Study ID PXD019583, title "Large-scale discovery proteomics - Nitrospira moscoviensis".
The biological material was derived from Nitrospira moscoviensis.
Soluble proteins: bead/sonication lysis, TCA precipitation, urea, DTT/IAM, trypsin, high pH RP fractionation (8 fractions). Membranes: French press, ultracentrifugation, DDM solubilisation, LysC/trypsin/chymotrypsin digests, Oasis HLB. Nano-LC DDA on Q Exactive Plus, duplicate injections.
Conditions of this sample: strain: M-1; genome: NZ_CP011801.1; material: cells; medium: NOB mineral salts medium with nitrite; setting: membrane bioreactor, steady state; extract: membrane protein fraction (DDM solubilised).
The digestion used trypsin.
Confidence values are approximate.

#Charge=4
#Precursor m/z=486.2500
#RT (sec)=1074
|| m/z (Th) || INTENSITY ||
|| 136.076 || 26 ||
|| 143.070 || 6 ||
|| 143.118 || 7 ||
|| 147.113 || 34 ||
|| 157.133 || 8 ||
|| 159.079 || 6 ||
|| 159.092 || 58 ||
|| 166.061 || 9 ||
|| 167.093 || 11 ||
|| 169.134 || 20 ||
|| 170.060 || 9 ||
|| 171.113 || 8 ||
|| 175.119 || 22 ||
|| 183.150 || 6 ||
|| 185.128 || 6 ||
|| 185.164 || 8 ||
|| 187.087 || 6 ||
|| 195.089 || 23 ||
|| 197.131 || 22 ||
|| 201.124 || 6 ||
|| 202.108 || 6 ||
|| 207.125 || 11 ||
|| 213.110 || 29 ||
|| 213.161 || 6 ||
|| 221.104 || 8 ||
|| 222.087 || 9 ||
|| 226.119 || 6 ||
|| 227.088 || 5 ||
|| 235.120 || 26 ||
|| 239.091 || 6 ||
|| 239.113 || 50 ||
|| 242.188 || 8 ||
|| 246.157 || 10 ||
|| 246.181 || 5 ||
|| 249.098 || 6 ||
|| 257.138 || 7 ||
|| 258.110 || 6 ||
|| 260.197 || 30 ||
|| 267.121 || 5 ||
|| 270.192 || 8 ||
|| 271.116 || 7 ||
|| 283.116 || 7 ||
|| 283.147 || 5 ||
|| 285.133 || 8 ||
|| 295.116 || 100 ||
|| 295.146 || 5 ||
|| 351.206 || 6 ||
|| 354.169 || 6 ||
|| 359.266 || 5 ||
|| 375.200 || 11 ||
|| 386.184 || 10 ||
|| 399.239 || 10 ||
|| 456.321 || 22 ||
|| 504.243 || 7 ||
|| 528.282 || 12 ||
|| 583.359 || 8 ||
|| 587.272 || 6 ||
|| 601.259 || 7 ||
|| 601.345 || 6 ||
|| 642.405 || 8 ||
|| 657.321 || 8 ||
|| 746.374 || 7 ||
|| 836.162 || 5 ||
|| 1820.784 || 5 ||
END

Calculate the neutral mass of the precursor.
With 1.00728 as the proton mass, (m/z − 1.00728) × 4 = 1940.971 Da.

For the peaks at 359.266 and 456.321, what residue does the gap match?
Gap: 97.055 | Match: proline (P) | Residue mass: 97.053

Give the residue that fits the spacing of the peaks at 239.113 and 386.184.
Spacing 147.071 -> phenylalanine (F), residue mass 147.068.

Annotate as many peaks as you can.
imm W = 159.092, b2 = 239.113, y1 = 147.113, y2 = 260.197, y4 = 456.321, b3 = 386.184, y2-H2O = 242.188, b2-H2O = 221.104, y5 = 642.405, b10++ = 601.259, y3 = 359.266

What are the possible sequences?
THFNSDQHPHVWPVLK 99%

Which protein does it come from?
Peptidase C14 caspase domain-containing protein (NITMOv2_3684, A0A0K2GGK9), residues 593 to 608.

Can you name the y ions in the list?
y1, y2, y3, y4 and y5.